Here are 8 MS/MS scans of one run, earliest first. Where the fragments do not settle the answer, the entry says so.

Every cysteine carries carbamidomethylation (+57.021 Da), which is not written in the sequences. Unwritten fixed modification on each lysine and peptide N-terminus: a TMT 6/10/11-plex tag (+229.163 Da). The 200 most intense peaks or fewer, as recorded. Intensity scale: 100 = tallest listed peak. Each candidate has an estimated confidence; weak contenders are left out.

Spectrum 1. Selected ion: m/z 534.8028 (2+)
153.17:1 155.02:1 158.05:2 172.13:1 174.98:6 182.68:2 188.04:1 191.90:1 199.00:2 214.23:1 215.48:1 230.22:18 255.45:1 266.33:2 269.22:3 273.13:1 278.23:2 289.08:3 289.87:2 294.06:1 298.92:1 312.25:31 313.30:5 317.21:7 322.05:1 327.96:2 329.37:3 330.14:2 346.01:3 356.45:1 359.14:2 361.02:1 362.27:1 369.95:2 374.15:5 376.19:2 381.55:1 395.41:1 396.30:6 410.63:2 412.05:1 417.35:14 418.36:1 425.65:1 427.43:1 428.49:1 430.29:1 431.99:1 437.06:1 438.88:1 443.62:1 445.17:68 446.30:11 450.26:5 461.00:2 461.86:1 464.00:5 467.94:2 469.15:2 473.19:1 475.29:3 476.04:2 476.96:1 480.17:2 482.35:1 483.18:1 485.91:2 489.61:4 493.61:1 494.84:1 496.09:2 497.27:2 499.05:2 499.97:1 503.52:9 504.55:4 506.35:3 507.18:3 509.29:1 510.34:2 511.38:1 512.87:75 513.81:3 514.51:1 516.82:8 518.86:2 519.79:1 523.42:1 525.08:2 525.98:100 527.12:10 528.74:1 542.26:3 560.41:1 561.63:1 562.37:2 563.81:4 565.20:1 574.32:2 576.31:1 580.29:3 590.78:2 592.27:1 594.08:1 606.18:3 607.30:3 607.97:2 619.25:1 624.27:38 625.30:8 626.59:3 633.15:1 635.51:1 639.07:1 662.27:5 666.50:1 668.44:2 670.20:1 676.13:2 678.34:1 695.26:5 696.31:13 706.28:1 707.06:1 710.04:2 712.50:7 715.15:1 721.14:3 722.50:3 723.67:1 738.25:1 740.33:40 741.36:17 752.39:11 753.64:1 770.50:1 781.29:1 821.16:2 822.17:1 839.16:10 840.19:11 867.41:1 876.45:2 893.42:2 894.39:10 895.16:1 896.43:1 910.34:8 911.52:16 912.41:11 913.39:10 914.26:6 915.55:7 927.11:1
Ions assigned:
174.98	y1 +R
624.27	y6
695.26	y7 +A
752.39	y8 +G
317.21	b1 +S
374.15	b2 +G
445.17	b3 +A
542.26	b4 +P
740.33	b6 +PT
894.39	b8 +PG
606.18	y6-H2O
607.30	y6-NH3
289.08	a1
525.98	precursor-H2O^2+
446.30	b3 M+1
625.30	y6 M+1
741.36	b6 M+1
Proposed sequence: SGAPPTPGR
Probability: 98%
Theoretical neutral mass: 1067.5926 Da
Mass error: -1.5 ppm
Intensity explained: 42%
Neutral mass: 1067.591 Da

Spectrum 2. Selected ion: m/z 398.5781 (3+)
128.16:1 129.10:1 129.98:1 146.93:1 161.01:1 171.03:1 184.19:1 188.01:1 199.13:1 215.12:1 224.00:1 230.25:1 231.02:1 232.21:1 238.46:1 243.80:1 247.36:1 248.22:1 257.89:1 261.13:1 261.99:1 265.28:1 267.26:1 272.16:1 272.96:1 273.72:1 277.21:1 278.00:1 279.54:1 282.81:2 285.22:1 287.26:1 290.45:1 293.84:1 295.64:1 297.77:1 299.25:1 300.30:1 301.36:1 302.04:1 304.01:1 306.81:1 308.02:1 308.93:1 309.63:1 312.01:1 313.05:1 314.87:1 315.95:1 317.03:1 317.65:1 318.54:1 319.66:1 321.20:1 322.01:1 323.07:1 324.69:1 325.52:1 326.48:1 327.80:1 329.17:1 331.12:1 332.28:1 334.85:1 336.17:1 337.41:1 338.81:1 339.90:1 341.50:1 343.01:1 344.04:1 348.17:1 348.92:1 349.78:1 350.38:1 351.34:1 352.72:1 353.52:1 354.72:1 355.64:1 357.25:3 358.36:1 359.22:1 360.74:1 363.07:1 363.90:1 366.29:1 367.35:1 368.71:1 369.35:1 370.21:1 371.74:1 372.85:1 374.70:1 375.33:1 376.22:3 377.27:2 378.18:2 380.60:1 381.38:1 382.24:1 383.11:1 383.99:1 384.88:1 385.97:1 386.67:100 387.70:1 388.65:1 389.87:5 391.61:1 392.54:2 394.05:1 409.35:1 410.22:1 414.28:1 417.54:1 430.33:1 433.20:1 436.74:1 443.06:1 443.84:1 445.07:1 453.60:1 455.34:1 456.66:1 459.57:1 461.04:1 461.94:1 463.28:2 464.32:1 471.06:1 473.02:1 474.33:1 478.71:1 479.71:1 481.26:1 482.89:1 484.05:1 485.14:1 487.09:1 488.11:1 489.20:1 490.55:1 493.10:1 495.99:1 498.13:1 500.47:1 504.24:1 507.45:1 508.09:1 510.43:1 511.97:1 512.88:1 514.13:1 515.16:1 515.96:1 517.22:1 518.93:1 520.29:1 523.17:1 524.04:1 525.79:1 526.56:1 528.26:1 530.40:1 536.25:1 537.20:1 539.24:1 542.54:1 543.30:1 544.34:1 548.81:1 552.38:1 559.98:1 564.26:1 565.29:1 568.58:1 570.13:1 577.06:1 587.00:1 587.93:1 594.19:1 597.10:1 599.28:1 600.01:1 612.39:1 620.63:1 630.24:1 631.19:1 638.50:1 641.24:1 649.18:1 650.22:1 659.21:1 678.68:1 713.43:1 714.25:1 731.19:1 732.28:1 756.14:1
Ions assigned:
376.22	y1 +K
463.28	y2 +S
357.25	b5-H2O^2+
392.54	precursor-H2O^3+
464.32	y2 M+1
Proposed sequence: EAISTSK
Probability: 90%
Theoretical neutral mass: 1192.7069 Da
Mass error: +4.7 ppm
Intensity explained: 7%
Neutral mass: 1192.712 Da

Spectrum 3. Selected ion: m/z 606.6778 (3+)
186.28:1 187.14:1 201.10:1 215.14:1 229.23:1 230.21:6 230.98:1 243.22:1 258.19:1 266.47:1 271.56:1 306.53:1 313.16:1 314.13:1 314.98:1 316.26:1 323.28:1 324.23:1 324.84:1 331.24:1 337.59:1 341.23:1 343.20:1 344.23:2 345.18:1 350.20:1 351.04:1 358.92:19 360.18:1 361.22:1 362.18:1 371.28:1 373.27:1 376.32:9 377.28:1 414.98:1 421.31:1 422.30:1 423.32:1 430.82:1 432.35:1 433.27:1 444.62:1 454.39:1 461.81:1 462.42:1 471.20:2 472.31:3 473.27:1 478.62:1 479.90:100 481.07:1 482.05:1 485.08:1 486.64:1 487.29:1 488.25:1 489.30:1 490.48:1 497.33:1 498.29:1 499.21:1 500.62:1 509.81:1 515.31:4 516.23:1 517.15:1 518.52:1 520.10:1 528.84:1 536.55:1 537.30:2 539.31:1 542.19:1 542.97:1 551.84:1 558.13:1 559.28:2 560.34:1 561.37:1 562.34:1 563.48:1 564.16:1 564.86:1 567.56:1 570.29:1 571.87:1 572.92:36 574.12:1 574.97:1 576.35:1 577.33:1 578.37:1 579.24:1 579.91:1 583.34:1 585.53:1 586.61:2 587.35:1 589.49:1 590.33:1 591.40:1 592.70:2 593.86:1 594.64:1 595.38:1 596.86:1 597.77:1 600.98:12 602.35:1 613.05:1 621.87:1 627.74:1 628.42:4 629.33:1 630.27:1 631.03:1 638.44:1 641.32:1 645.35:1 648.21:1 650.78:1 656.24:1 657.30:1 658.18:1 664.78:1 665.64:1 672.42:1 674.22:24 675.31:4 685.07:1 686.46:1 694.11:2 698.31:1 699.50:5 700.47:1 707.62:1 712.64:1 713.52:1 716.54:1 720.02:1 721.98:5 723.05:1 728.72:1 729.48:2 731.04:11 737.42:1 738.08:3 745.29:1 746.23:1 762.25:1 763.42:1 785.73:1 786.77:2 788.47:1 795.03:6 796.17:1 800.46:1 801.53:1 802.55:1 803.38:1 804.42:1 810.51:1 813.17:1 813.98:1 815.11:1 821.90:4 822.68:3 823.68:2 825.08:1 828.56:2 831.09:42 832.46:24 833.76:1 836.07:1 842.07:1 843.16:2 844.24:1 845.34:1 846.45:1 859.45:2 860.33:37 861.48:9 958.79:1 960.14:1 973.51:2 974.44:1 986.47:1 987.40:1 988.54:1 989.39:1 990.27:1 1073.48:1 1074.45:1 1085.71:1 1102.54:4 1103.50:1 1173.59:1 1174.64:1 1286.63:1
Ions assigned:
376.32	y1 +K
479.90	y6^2+
572.92	y8^2+ +AD
738.08	y11^2+ +QSD
344.23	b1 +N
472.31	b2 +Q
559.28	b3 +S
860.33	b6 +DAD
1102.54	b8 +LE
721.98	b11^2+ +ALR
515.31	y2-NH3
628.42	y3-NH3
699.50	y4-NH3
832.46	a6
358.92	y4^2+ or y7^3+
674.22	y10^2+ or b4
600.98	precursor-H2O^3+
377.28	y1 M+1
473.27	b2 M+1
516.23	y2-NH3 M+1
560.34	b3 M+1
629.33	y3-NH3 M+1
700.47	y4-NH3 M+1
861.48	b6 M+1
1103.50	b8 M+1
Proposed sequence: NQSDADLEALRK
Probability: 99%
Theoretical neutral mass: 1817.0049 Da
Mass error: +3.7 ppm
Intensity explained: 63%
Neutral mass: 1817.012 Da

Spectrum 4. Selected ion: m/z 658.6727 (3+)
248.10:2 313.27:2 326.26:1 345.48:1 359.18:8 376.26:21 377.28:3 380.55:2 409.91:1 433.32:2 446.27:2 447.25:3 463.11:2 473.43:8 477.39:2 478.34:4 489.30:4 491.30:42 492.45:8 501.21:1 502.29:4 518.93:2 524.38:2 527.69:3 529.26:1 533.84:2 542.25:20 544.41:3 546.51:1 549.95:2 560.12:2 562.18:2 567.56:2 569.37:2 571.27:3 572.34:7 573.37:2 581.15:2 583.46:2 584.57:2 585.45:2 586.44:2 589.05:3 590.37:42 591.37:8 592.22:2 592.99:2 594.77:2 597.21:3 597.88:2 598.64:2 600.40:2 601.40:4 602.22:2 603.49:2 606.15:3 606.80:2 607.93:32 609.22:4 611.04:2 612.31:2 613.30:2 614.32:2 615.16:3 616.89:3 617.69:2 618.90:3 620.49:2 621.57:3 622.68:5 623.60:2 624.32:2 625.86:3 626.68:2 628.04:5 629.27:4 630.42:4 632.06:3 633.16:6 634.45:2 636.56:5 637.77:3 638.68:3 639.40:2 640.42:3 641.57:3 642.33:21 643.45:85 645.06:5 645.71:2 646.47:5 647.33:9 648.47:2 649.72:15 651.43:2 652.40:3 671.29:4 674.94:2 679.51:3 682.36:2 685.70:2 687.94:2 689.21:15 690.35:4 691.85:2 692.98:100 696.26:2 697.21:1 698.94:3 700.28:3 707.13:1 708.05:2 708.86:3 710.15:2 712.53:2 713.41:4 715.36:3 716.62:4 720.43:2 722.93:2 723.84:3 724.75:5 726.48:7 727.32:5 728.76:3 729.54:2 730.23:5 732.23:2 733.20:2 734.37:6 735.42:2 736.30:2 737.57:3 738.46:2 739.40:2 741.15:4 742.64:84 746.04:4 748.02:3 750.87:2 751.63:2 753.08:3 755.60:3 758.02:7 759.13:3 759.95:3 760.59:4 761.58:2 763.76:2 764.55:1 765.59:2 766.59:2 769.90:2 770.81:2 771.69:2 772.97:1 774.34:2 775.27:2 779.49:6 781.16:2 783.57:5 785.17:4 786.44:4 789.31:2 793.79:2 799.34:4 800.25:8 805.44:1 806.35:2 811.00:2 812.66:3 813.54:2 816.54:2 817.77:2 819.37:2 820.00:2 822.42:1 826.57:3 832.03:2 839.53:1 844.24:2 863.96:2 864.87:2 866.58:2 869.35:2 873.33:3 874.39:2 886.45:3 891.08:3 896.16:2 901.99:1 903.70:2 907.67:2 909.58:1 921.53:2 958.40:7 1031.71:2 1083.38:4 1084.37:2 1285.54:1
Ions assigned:
376.26	y1 +K
491.30	y2 +D
590.37	y3 +V
542.25	b7^2+
607.93	b8^2+ +M
643.45	b9^2+ +A
692.98	b10^2+ +V
742.64	b11^2+ +V
800.25	b12^2+ +D
689.21	y4 or b4-NH3
492.45	y2 M+1
591.37	y3 M+1
Proposed sequence: M[Oxidation]EAEDYVMAVVDK
Probability: 99%
Theoretical neutral mass: 1972.9891 Da
Mass error: +3.6 ppm
Intensity explained: 46%
Neutral mass: 1972.996 Da

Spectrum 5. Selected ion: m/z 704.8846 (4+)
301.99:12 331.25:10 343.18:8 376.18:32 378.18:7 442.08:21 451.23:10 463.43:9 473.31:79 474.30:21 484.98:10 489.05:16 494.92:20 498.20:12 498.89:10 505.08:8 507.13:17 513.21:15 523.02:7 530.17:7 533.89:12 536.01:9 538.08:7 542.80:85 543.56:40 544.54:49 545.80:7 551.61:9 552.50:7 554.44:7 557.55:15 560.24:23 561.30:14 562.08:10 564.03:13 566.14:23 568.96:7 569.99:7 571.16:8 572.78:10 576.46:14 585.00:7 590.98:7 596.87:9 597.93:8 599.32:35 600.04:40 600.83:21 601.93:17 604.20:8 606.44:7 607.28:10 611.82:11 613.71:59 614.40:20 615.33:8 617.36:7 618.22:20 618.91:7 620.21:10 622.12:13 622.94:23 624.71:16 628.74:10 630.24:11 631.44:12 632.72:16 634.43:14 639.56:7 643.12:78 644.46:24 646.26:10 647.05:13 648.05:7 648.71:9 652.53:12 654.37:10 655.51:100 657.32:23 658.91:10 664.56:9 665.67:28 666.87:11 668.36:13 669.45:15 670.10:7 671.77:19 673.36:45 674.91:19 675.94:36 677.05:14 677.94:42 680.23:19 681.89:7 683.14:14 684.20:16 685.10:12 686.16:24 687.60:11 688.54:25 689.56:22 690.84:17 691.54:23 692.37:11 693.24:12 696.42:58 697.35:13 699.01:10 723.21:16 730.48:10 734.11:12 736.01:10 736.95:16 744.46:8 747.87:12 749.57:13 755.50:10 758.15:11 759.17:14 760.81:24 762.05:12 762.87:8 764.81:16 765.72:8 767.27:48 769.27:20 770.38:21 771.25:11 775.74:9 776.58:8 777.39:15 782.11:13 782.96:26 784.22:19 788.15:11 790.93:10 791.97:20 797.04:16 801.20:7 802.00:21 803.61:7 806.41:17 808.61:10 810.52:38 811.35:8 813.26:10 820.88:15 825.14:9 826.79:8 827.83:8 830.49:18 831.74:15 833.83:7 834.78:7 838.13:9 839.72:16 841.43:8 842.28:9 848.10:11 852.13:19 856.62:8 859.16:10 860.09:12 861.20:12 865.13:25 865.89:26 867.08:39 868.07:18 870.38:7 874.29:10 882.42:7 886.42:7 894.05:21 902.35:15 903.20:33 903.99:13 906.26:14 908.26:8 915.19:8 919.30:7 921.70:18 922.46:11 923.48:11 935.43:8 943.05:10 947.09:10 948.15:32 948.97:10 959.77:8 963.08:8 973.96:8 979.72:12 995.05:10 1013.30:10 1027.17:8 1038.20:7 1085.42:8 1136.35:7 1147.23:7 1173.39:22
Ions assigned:
376.18	y1 +K
473.31	y2 +P
560.24	y3 +S
688.54	y4 +Q
767.27	y12^2+
810.52	y13^2+ +S
867.08	y14^2+ +L
331.25	b1 +T
643.12	b11^2+
808.61	b14^2+ +SDE
865.13	b15^2+ +I
921.70	b16^2+ +L
882.42	b7-H2O
474.30	y2 M+1
Proposed sequence: TPGLSQSLALSSDEILDDGQSPK
Probability: 90%
Theoretical neutral mass: 2815.4857 Da
Mass error: +8.4 ppm
Intensity explained: 14%
Neutral mass: 2815.509 Da

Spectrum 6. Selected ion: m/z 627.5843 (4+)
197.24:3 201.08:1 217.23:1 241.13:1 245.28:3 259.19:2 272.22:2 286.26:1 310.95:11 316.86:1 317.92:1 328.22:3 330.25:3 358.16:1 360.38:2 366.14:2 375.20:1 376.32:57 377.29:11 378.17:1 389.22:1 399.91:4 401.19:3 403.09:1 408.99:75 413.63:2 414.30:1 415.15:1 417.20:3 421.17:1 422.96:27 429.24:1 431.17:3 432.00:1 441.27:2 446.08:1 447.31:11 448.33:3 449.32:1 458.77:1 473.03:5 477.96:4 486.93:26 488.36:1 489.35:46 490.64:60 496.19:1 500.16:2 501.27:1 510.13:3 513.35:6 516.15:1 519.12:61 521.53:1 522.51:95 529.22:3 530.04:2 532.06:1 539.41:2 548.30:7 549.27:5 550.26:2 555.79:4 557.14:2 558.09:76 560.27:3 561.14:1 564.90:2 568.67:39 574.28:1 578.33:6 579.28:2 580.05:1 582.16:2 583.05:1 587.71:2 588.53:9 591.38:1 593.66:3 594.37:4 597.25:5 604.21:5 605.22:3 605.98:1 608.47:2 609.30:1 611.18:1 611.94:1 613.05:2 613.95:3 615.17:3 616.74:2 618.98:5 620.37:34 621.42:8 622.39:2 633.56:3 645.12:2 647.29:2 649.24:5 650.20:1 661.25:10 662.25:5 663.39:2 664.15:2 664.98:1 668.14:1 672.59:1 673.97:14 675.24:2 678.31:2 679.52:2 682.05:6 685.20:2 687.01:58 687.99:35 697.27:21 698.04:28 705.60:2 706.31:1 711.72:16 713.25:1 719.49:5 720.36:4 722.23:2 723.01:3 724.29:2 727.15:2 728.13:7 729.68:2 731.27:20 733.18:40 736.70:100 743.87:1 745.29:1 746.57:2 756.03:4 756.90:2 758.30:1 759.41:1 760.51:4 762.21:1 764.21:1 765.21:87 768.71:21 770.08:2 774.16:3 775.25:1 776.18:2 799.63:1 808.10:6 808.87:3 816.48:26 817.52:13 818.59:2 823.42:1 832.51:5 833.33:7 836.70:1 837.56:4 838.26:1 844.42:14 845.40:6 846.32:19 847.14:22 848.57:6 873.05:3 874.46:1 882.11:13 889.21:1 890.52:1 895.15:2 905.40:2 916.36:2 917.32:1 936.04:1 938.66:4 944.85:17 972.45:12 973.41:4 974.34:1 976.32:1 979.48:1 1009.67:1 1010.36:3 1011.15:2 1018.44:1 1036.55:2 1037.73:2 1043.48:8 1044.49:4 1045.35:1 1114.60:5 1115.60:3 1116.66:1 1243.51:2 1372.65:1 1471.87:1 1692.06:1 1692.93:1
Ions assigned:
376.32	y1 +K
489.35	y2 +I
245.28	y2^2+
620.37	y3 +M
310.95	y3^2+
719.49	y4 +V
816.48	y5 +P
408.99	y5^2+
1036.55	y7 +GY
519.12	y7^2+
697.27	y10^2+ +EEV
733.18	y11^2+ +A
768.71	y12^2+ +A
832.51	y13^2+ +Q
731.27	b5
844.42	b6 +L
422.96	b6^2+
972.45	b7 +Q
486.93	b7^2+
1043.48	b8 +A
522.51	b8^2+
1114.60	b9 +A
558.09	b9^2+
687.01	b11^2+ +EE
736.70	b12^2+ +V
765.21	b13^2+ +G
846.32	b14^2+ +Y
944.85	b16^2+ +PV
377.29	y1 M+1
621.42	y3 M+1
817.52	y5 M+1
845.40	b6 M+1
973.41	b7 M+1
1037.73	y7 M+1
1044.49	b8 M+1
1115.60	b9 M+1
Proposed sequence: DVDDGLQAAEEVGYPVMIK
Probability: 99%
Theoretical neutral mass: 2506.3031 Da
Mass error: +2.0 ppm
Intensity explained: 63%
Neutral mass: 2506.308 Da

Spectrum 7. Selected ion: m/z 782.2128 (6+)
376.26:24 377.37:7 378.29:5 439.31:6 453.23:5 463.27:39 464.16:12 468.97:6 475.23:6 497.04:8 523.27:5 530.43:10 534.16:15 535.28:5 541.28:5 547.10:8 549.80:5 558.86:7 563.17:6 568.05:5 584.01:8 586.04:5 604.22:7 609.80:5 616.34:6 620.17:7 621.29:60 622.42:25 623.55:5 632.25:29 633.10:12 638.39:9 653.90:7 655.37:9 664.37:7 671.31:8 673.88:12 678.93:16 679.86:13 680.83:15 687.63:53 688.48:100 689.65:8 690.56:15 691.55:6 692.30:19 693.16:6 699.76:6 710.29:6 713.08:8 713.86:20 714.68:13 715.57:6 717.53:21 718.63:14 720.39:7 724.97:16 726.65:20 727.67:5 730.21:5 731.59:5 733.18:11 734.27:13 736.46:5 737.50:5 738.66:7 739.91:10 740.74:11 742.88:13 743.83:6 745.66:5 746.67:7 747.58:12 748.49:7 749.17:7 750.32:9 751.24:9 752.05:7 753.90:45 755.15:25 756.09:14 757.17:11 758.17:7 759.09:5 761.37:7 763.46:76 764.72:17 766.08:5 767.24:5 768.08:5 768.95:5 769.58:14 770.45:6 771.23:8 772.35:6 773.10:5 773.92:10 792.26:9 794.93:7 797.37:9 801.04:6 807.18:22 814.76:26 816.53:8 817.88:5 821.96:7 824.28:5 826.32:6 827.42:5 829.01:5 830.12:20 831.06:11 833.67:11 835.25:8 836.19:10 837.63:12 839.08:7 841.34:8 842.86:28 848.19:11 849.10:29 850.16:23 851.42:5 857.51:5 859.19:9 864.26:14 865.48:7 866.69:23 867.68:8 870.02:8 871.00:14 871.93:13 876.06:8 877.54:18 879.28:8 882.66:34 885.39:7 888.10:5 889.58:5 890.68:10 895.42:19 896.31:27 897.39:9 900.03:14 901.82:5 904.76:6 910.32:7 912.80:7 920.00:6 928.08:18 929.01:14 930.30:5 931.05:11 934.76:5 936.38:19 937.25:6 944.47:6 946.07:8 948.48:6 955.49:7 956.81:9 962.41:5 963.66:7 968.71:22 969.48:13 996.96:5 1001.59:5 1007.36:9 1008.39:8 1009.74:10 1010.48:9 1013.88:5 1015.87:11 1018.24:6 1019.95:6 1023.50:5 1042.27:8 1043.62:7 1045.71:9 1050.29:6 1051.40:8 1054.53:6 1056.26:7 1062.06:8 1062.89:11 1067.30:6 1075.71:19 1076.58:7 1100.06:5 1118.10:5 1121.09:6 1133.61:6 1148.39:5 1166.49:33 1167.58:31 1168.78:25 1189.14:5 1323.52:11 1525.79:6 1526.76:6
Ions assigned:
376.26	y1 +K
463.27	y2 +S
621.29	y4 +SA
720.39	y5 +V
530.43	y8^2+ +PQN
692.30	b4
936.38	b6 +DE
1051.40	b7 +D
1166.49	b8 +D
763.46	b11^2+ +PYV
944.47	y7-H2O
1148.39	b8-H2O
377.37	y1 M+1
464.16	y2 M+1
622.42	y4 M+1
693.16	b4 M+1
937.25	b6 M+1
1167.58	b8 M+1
Proposed sequence: AFDEDEDDPYVPMRPGVATPLVSSSDYM[Oxidation]PMAPQNVSASK
Probability: 40%
Alternatives: AFDEDEDDPYVPMRPGVATPLVSSSDYMPM[Oxidation]APQNVSASK, 30%; AFDEDEDDPYVPM[Oxidation]RPGVATPLVSSSDYMPMAPQNVSASK, 20%
These differ only in where the modification sits.
Neutral mass: 4687.233 Da

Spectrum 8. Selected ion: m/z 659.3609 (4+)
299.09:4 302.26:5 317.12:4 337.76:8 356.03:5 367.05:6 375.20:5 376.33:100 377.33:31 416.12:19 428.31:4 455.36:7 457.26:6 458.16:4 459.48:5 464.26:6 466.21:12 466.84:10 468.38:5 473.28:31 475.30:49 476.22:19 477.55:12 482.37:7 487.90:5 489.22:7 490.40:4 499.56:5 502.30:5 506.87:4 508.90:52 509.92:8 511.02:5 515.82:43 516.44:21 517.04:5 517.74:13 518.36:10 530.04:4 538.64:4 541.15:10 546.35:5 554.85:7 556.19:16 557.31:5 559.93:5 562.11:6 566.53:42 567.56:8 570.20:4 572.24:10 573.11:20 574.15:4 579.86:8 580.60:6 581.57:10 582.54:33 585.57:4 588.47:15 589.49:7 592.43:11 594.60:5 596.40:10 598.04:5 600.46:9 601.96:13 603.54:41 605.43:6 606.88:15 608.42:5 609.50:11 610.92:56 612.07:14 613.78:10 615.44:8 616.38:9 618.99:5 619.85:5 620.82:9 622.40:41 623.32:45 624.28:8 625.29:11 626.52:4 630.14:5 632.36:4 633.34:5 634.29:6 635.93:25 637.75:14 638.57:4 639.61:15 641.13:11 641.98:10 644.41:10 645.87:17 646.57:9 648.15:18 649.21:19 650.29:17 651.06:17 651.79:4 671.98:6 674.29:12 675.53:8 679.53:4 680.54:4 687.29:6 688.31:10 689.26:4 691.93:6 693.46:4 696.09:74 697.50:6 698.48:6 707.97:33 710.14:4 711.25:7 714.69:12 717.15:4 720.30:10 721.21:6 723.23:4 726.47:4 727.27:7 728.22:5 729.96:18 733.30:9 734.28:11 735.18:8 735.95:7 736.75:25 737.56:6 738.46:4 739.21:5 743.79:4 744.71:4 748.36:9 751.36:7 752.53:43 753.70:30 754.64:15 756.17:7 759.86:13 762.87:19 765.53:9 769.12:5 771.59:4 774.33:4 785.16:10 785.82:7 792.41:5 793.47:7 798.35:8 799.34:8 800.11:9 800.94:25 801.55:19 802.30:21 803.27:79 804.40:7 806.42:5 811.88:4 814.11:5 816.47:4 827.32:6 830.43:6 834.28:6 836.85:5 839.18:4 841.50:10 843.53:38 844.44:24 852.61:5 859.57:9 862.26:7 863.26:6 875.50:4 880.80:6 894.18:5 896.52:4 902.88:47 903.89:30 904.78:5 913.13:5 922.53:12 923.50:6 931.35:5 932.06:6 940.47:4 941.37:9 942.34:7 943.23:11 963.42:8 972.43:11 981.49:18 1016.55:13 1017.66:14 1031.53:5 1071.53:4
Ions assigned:
376.33	y1 +K
475.30	y2 +V
603.54	y3 +Q
674.29	y4 +A
515.82	y8^2+
566.53	y9^2+ +T
623.32	y10^2+ +L
707.97	y12^2+ +VA
736.75	y13^2+ +G
800.94	y14^2+ +E
634.29	b3 +CED
733.30	b4 +V
963.42	b6 +ET
696.09	b11^2+
752.53	b12^2+ +L
803.27	b13^2+ +T
902.88	b15^2+ +VT
843.53	b14-H2O^2+
1016.55	b18^2+ or b7-H2O
377.33	y1 M+1
476.22	y2 M+1
Proposed sequence: CEDVETAEGVALTVTGVAQVK
Probability: 99%
Theoretical neutral mass: 2633.3988 Da
Mass error: +6.0 ppm
Intensity explained: 32%
Neutral mass: 2633.414 Da

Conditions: Species of origin: Homo sapiens. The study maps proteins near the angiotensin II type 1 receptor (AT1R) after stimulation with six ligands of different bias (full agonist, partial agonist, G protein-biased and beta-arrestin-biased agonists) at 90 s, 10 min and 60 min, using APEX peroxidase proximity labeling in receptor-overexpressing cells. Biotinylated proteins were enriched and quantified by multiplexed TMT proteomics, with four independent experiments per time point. Proteolysis was carried out with trypsin. Dissociation method: CID. The fragment scans are low resolution (about ±0.5 m/z).